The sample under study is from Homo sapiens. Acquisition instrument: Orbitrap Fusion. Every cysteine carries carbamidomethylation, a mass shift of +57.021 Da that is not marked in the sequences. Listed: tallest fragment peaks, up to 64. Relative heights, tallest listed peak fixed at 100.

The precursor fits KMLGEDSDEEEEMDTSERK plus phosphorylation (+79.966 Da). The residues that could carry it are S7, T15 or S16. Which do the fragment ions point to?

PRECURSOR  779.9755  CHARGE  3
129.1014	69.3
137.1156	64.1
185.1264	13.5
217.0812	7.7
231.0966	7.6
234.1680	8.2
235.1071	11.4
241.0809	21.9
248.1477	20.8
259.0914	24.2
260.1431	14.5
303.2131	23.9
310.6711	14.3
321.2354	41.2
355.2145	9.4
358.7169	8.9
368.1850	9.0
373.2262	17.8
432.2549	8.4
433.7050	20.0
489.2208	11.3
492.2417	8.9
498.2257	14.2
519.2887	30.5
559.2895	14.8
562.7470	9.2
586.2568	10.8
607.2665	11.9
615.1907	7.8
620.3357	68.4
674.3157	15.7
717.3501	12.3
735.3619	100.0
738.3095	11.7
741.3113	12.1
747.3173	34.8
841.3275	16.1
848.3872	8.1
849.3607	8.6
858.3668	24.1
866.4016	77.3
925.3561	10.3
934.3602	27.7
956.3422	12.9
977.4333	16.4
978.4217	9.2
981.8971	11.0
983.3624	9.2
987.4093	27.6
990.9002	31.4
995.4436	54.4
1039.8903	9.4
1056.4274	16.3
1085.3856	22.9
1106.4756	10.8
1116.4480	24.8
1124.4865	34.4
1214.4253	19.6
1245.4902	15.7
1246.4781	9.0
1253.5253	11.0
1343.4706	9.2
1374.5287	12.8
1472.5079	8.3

The fragment evidence, y5 at 620.3357, y6 at 735.3619 and y7 at 866.4016, agrees with S7 but not with T15. The modification must be on S7, not on S16, to fit y5 at 620.3357, y6 at 735.3619 and y7 at 866.4016. Site assignment: S7 (KMLGEDS[+79.9663]DEEEEMDTSERK).

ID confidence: very high
Interpreted peaks: 129.1014 y1-H2O, 217.0812 int. DT, 231.0966 int. EE-CO, 241.0809 int. EE-H2O, 259.0914 int. EE, 260.1431 b2, 303.2131 y2, 310.6711 y5²⁺, 355.2145 b3-H2O, 368.1850 y6²⁺, 373.2262 b3, 432.2549 y3, 433.7050 y7²⁺, 489.2208 y8-H2O²⁺, 498.2257 y8²⁺, 519.2887 y4, 559.2895 b5, 562.7470 y9²⁺, 620.3357 y5, 674.3157 b6, 717.3501 y6-H2O, 735.3619 y6, 747.3173 p-H3PO4³⁺, 848.3872 y7-H2O, 858.3668 b8-H3PO4, 866.4016 y7, 934.3602 y16-H3PO4²⁺, 956.3422 b8, 977.4333 y8-H2O, 978.4217 y8-NH3, 987.4093 b9-H3PO4, 990.9002 y17-H3PO4²⁺, 995.4436 y8, 1039.8903 y17²⁺, 1056.4274 y18-H3PO4²⁺, 1085.3856 b9, 1106.4756 y9-H2O, 1116.4480 b10-H3PO4, 1124.4865 y9, 1214.4253 b10, 1245.4902 b11-H3PO4, 1246.4781 b11-H3PO4 iso1, 1253.5253 y10, 1343.4706 b11, 1374.5287 b12-H3PO4, 1472.5079 b12